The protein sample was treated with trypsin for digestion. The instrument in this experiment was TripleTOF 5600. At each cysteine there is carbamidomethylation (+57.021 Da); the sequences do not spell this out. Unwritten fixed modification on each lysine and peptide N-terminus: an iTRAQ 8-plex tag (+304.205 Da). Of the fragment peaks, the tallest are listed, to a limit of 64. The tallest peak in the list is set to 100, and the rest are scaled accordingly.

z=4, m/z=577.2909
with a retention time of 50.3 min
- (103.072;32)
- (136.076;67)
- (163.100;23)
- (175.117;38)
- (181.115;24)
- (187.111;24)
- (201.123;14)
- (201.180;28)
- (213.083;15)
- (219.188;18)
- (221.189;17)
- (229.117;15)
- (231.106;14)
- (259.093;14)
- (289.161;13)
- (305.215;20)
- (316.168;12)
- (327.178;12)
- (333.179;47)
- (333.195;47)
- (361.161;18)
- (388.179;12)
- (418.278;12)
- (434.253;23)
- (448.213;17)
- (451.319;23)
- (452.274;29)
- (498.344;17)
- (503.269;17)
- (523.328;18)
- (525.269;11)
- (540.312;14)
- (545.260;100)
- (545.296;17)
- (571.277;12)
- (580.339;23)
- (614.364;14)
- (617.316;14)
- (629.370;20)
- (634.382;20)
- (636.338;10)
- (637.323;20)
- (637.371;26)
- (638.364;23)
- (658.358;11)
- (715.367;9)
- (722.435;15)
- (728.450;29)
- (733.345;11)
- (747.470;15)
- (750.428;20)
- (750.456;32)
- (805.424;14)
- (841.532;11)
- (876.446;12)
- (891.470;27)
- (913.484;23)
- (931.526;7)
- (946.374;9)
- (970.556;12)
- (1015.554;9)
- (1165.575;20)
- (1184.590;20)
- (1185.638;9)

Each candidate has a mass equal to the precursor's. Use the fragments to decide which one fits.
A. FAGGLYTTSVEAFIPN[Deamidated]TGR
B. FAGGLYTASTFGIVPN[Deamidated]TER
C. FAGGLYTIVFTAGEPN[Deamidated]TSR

A, FAGGLYTTSVEAFIPN[Deamidated]TGR. Matched b and y ions by option: 14 for A, 7 for B and 7 for C.

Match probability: 99%
Fragment matches:
mz,ion
136.076,imm(Y)
175.117,y1
305.215,intact tag
316.168,y3-NH3
333.195,y3
448.213,y4
452.274,b1
503.269,y9++
523.328,b2
545.260,y5
580.339,b3
637.371,b4
658.358,y6
750.456,b5
805.424,y7
876.446,y8
913.484,b6
1184.590,b9-H2O